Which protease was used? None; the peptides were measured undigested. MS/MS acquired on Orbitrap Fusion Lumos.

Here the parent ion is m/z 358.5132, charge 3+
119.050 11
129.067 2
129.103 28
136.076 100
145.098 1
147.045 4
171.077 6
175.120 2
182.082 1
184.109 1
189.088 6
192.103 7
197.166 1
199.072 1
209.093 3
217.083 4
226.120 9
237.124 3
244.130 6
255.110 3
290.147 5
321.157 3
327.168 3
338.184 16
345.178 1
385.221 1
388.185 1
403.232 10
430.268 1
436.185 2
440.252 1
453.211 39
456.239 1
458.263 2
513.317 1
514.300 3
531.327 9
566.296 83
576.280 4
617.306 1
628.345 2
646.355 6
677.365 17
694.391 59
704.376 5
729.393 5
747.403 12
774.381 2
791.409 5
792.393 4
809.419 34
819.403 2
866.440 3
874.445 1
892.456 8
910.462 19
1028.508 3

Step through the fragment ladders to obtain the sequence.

Taking the precursor at m/z 358.5132 with its charge of 3+, we get a neutral mass of 1072.518 Da.

For the y series, read from the C-terminus and start from water plus a proton (19.018):
y1 182.082: +163.064 = Y
y2 338.184: +156.102 = R
y3 453.211: +115.027 = D
y4 566.296: +113.085 = L/I
y5 694.391: +128.095 = K
y6 809.419: +115.028 = D
y7 910.462: +101.043 = T
The last y ion falls 163.06 short of MH+, which corresponds to Y

Peptide match YTDKIDRY; calc. mass 1072.519 Da. The ladders do not distinguish L from I.

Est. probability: 0.99
Fragment assignments: y1+ = 182.082, y2+ = 338.184, y3+ = 453.211, y4+ = 566.296, y5+ = 694.391, y6+ = 809.419, y7+ = 910.462, b7+ = 892.456, y2-NH3+ = 321.157, y3-NH3+ = 436.185, y5-NH3+ = 677.365, y6-H2O+ = 791.409, y6-NH3+ = 792.393, b7-H2O+ = 874.445, a2+ = 237.124, int. TD-CO = 189.088, int. TD-H2O = 199.072, int. TD = 217.083, int. DK = 244.130, int. TDK-H2O = 327.168, int. TDK = 345.178, int. IDR = 385.221, int. TDKI = 458.263, int. KIDR = 513.317, Imm-Y = 136.076